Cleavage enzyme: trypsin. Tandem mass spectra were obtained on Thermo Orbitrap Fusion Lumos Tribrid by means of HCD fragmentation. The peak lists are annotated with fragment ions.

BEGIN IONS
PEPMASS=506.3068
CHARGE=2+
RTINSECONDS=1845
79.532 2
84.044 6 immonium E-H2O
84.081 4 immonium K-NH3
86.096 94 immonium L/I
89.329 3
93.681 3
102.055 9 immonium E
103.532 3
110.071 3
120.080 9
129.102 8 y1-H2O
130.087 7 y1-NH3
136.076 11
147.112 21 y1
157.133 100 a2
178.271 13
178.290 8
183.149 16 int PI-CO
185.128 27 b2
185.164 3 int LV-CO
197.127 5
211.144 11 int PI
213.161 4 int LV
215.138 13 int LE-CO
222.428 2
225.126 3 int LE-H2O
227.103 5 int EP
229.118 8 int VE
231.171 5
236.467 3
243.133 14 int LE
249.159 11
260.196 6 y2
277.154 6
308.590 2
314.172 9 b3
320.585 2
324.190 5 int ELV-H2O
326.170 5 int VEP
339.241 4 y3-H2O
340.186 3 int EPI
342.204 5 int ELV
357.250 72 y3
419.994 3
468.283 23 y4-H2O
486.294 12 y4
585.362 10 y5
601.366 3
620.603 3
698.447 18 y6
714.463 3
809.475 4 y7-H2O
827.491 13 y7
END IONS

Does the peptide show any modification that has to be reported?
No, nothing to report.

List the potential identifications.
#1 ALELVEPIK (confident)